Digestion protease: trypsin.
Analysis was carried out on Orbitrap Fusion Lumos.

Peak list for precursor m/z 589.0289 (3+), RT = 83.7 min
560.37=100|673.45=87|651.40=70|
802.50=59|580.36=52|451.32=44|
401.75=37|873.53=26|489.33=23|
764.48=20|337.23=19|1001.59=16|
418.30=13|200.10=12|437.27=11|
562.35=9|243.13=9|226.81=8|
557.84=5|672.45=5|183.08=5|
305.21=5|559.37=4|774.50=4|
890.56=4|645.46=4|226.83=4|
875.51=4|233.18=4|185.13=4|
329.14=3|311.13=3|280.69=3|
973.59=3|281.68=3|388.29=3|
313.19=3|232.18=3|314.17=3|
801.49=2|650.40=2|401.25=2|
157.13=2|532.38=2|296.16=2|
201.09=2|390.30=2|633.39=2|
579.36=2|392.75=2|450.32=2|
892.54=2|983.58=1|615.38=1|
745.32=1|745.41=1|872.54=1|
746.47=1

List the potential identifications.
[TMTpro]-LAALEAQLAEK[TMTpro] [99%]

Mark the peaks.
451.32 -> y(1)+, 580.36 -> y(2)+, 651.40 -> y(3)+, 764.48 -> y(4)+, 892.54 -> y(5)+, 418.30 -> b(1)+, 489.33 -> b(2)+, 560.37 -> b(3)+, 673.45 -> b(4)+, 802.50 -> b(5)+, 873.53 -> b(6)+, 1001.59 -> b(7)+, 562.35 -> y(2)-H2O+, 281.68 -> y(2)-H2O++, 633.39 -> y(3)-H2O+, 746.47 -> y(4)-H2O+, 875.51 -> y(5)-NH3+, 983.58 -> b(7)-H2O+, 390.30 -> a(1)+, 532.38 -> a(3)+, 645.46 -> a(4)+, 774.50 -> a(5)+, 973.59 -> a(7)+, 157.13 -> int AL-CO, 183.08 -> int EA-H2O, 185.13 -> int AL, 200.10 -> int AQ, 201.09 -> int EA, 243.13 -> int LE, 296.16 -> int ALE-H2O, 311.13 -> int EAQ-H2O, 313.19 -> int AQL, 314.17 -> int ALE, 329.14 -> int EAQ, 305.21 -> tag ion